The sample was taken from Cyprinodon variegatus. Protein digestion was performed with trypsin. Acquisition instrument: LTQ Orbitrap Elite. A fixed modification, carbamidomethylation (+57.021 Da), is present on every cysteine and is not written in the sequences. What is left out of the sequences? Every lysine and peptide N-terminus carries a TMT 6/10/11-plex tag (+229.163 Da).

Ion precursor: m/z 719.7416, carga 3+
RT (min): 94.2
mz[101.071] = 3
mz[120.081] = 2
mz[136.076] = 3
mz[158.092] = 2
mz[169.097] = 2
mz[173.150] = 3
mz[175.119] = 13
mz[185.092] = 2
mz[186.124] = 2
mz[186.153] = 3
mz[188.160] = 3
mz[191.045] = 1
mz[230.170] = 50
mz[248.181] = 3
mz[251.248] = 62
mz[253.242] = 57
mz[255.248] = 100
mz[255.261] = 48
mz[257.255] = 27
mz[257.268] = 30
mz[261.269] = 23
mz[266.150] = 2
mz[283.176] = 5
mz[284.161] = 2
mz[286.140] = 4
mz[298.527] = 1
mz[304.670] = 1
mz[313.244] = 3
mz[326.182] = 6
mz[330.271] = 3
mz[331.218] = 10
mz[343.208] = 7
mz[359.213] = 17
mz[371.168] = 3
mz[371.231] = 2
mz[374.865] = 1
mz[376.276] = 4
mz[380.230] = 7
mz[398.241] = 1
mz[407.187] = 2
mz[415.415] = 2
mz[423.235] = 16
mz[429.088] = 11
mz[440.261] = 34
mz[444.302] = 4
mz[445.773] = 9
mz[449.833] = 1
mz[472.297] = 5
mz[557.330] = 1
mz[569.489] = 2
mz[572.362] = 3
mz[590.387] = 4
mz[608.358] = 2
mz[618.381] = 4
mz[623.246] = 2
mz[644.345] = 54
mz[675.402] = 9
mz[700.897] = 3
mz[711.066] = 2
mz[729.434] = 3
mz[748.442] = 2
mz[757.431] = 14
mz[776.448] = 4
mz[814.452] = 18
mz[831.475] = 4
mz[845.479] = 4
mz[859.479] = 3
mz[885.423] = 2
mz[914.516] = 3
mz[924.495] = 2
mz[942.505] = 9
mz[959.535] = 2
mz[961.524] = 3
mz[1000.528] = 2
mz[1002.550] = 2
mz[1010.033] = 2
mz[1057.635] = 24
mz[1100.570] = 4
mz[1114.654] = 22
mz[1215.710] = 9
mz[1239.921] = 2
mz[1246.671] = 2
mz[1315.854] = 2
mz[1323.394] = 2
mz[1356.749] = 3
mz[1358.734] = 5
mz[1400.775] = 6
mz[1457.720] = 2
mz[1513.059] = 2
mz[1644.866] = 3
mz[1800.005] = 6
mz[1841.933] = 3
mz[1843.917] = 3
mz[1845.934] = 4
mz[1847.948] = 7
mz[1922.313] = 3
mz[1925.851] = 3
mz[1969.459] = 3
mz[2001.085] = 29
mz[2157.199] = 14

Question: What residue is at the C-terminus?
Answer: Arginine (R).

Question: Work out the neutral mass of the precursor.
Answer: Result 2156.203 Da; calc: (m/z − 1.00728) × 3.

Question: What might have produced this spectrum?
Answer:
1. EIGDLGQTGPYKPPAR (very high, 99%)

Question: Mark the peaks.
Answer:
ion	m/z
Q immonium	101.071
Y immonium	136.076
y_1-NH3	158.092
y_1	175.119
cleaved tag	230.170
int. PPA	266.150
int. IGD	286.140
y_3-NH3	326.182
a_1	331.218
y_3	343.208
b_1	359.213
y_4-NH3	423.235
y_4	440.261
a_2	444.302
b_2	472.297
y_9++	608.358
int. PYK	618.381
b_4	644.345
int. GPYK	675.402
y_11++	700.897
a_5	729.434
b_5	757.431
b_6	814.452
b_12++	859.479
a_7	914.516
b_7-H2O	924.495
b_7	942.505
y_7	1057.635
b_9	1100.570
y_8	1114.654
y_9	1215.710
y_11	1400.775
p	2157.199

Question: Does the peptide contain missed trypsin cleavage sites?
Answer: No.

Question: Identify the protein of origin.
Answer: Mitochondrial import inner membrane translocase subunit TIM44 (A0A3Q2EG97), residues 214 to 229 (shared; other genes: 1).

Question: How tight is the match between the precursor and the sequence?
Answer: Calculated m/z: 719.7405; error: +1.6 ppm.

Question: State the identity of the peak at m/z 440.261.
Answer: Ion y_4 is the peak at m/z 440.261: the last 4 residues (PPAR), charge 1+.